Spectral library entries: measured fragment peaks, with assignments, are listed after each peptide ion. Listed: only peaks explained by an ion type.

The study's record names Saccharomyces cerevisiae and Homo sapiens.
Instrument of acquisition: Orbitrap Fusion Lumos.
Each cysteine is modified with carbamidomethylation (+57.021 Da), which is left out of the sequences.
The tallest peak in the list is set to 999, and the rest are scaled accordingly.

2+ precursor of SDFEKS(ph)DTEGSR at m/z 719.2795
	[175.118,95] "y1"
	[203.066,79] "b2"
	[319.172,66] "y3"
	[350.134,99] "b3"
	[431.207,119] "y8-98^2"
	[479.177,64] "b4"
	[480.195,76] "y8^2"
	[535.711,98] "y9-18^2"
	[549.264,137] "y5"
	[569.263,99] "y10-98^2"
	[618.251,177] "y10^2"
	[626.776,69] "y11-98^2"
	[664.288,69] "y6"
	[670.291,999] "precursor-98^2"
	[710.270,113] "precursor-18^2"
	[710.776,124] "precursor-18^2 iso1"
	[733.310,363] "y7-98"
	[831.286,112] "y7"
	[861.403,219] "y8-98"
Confidence: secure, 99%

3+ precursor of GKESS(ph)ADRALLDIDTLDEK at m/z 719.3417
	[169.096,134] "b2-17"
	[186.123,813] "b2"
	[258.144,442] "y2-18"
	[276.154,651] "y2"
	[297.155,193] "b3-18"
	[315.165,388] "b3"
	[391.181,267] "y3"
	[402.198,98] "b4"
	[445.192,77] "DIDT internal"
	[456.183,130] "b8^2"
	[491.701,178] "b9^2"
	[499.255,85] "b10-98^2"
	[548.244,366] "b10^2"
	[605.311,459] "y5"
	[613.311,177] "b12-98^2"
	[662.298,312] "b12^2"
	[686.681,999] "precursor-98^3"
	[700.332,71] "y18^3"
	[701.381,185] "y12^2"
	[713.338,170] "precursor-18^3"
	[713.669,291] "precursor-17^3"
	[727.364,70] "b14-98^2"
	[758.893,118] "y13^2"
	[776.355,147] "b14^2"
	[794.413,239] "y14^2"
	[817.873,103] "b15-18^2"
	[826.877,70] "b15^2"
	[827.375,103] "b15^2 iso1"
	[828.923,330] "y15-98^2"
	[833.422,504] "y7"
	[872.438,874] "y16-98^2"
	[877.908,81] "y15^2"
	[891.943,197] "b17-98^2"
	[921.428,130] "y16^2"
	[921.935,170] "y16^2 iso1"
	[936.960,955] "y17-98^2"
	[940.933,219] "b17^2"
	[948.448,714] "y8"
	[976.944,464] "y17-18^2"
	[985.948,281] "y17^2"
	[1061.532,614] "y9"
	[1095.476,73] "b10"
	[1208.562,72] "b11"
	[1225.619,82] "b12-98"
	[1245.647,94] "y11"
Confidence: secure, 98%